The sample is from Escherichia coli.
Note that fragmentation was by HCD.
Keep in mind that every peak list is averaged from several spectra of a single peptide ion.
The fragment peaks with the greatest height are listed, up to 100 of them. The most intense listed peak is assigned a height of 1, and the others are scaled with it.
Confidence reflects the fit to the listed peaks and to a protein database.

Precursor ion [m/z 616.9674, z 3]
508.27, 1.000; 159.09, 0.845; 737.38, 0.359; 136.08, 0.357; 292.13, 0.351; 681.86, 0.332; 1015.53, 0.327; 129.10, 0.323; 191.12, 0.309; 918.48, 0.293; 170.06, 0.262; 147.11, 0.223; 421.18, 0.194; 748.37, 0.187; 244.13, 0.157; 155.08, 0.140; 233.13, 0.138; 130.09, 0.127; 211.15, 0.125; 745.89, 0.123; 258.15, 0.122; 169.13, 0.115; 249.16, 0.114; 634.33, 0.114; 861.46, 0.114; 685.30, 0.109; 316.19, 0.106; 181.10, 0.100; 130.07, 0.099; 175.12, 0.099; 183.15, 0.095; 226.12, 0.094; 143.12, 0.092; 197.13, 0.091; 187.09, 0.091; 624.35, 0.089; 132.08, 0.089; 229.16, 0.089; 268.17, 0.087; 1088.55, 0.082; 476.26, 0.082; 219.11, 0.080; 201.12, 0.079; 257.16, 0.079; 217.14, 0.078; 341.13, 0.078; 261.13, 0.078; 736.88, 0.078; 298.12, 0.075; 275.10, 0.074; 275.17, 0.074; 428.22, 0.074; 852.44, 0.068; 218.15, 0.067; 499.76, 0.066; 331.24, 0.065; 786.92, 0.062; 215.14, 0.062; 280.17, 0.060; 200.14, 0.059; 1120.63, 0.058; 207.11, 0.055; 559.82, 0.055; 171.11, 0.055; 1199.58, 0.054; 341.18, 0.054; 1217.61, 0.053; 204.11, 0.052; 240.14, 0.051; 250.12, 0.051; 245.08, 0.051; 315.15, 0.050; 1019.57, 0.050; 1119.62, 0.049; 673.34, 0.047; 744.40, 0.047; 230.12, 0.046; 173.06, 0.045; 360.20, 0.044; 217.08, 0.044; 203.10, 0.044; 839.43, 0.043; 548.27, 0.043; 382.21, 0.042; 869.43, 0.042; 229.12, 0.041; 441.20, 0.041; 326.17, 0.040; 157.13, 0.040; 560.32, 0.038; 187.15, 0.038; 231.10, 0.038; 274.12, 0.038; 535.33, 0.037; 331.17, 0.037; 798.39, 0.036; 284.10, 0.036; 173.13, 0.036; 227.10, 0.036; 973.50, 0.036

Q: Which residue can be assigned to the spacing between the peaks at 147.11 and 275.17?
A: The step is 128.06; glutamine (Q) has residue mass 128.06 and matches it.

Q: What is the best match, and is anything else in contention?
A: GDWQN(+0.98)EVNVRDFIQK - fairly high

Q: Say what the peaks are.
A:
129.10,y1-H2O
130.09,y1-NH3
147.11,y1
159.09,imm. W
173.06,b2
257.16,y2-H2O
258.15,y2-NH3
268.17,y4(2+)
275.17,y2
341.13,b3-H2O
535.33,y4
559.82,y9(2+)
560.32,y9(2+)+i
624.35,y10(2+)
673.34,y11-NH3(2+)
681.86,y11(2+)
736.88,y12-H2O(2+)
737.38,y12-NH3(2+)
745.89,y12(2+)
1019.57,y8